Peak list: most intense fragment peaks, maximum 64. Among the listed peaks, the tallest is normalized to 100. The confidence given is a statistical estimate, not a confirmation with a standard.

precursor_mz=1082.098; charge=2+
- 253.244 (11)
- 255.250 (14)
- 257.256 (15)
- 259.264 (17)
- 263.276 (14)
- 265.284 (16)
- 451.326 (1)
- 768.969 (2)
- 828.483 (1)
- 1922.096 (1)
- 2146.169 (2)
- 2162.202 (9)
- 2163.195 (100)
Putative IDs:
1. [Acetyl]-AQQAADK[TMTpro]YLYVDK[TMTpro] (confidence 90%)
Mods: acetylation on the N-terminus, a TMTpro tag on K7 and a TMTpro tag on K13; Monoisotopic mass: 2162.1869 Da; Cleavages seen: 4 of 12; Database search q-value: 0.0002; Observed mass: 2162.181 Da
Peaks accounted for: parent at 2163.195 | y7++ at 768.969 | y1 at 451.326 | y4 at 828.483 | y11 at 1922.096

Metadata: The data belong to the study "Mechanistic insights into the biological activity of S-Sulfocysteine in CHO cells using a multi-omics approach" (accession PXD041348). organism=Cricetulus griseus. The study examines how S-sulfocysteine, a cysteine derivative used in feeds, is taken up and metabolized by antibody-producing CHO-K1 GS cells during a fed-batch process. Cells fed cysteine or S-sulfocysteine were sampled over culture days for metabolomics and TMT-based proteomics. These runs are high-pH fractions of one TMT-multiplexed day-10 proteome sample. Experimental condition: run type: fraction series; strain: CHO-K1 GS; material: cells; extract: tryptic peptides, high pH reversed-phase fraction; fraction: fraction 2. The sample was digested using trypsin. The data come from timsTOF Pro.